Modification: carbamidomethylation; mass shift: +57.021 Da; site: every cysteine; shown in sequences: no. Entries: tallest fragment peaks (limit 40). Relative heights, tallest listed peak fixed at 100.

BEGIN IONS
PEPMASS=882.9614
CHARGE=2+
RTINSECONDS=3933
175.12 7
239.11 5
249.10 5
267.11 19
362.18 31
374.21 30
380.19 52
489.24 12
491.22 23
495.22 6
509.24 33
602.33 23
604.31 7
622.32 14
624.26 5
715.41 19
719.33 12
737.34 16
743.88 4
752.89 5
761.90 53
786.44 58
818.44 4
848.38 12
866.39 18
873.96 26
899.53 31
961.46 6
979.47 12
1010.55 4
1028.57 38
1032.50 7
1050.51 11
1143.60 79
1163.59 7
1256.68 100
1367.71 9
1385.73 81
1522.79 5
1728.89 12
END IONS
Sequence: ELHELDEIAILDQAR
Reliability: 99%
Mods: none
Calculated mass: 1763.9054 Da
Share of listed intensity explained: 97%
Source protein: Uncharacterized protein (SMACR_00634, A0A8S8ZTG5)
Residues: 258-272
Measured neutral mass: 1763.908 Da
Order taken from the database: Q13-A14
Fragment annotation: 1256.68 [y11]; 1385.73 [y12]; 1143.60 [y10]; 786.44 [y7]; 761.90 [y13++]; 380.19 [b3]; 1028.57 [y9]; 509.24 [b4]; 899.53 [y8]; 362.18 [b3-H2O]; 374.21 [y3]; 873.96 [parent-H2O++]; 602.33 [y5]; 491.22 [b4-H2O]; 715.41 [y6]; 267.11 [internal-HE]; 866.39 [b7]; 737.34 [b6]; 622.32 [b5]; 848.38 [b7-H2O]; 979.47 [b8]; 719.33 [b6-H2O]; 489.24 [y4]; 1050.51 [b9]; 1367.71 [y12-H2O]; 604.31 [b5-H2O]; 175.12 [y1]; 1032.50 [b9-H2O]; 1163.59 [b10]; 961.46 [b8-H2O]; 495.22 [internal-HELD]; 1522.79 [y13]; 239.11 [internal-HE-CO]; 752.89 [y13-H2O++]; 249.10 [internal-HE-H2O]; 818.44 [y14++]

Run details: The sample derives from Sordaria macrospora. Recorded for this sample: strain: R19027 (wild type); genotype: wild type; genome: PRJNA391581; material: mycelium; time: 7 days; medium: BMM liquid medium; method: trypsin digestion, pH 8. Digestion enzyme: trypsin.